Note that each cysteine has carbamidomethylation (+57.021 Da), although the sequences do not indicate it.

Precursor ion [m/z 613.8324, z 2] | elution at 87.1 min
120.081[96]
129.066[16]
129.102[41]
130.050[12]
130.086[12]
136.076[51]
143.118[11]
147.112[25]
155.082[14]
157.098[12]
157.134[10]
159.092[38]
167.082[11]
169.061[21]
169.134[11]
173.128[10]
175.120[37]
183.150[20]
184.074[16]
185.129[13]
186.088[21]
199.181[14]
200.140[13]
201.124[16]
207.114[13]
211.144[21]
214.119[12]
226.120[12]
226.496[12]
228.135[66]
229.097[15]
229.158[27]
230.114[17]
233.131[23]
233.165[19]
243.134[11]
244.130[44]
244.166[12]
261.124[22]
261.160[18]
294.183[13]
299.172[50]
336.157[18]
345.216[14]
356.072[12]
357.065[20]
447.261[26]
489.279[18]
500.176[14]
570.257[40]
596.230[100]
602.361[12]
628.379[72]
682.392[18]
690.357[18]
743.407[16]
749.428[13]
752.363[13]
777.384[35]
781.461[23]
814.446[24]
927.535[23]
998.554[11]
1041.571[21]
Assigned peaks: y_1+ 147.112 | y_2+ 294.183 | y_6+ 682.392 | y_7+ 781.461 | y_9+ 1041.571 | b_2+ 186.088 | y_1-H2O+ 129.102 | y_1-NH3+ 130.086 | b_2-NH3+ 169.061 | Imm-F 120.081 | Imm-Y 136.076
Plausible peptides:
* GQPYVGAFLFK (almost certain, 98%)
Mods: none
Mass error: +0.6 ppm
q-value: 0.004
Neutral mass: 1225.650 Da
Residues the ladder does not order: G1-Q2, P3-Y4, G6-L9

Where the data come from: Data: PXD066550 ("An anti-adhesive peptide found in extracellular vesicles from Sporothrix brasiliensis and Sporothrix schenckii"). Biological source: Sporothrix sp. The digesting enzyme was trypsin. Instrument: Orbitrap Exploris 480, HCD.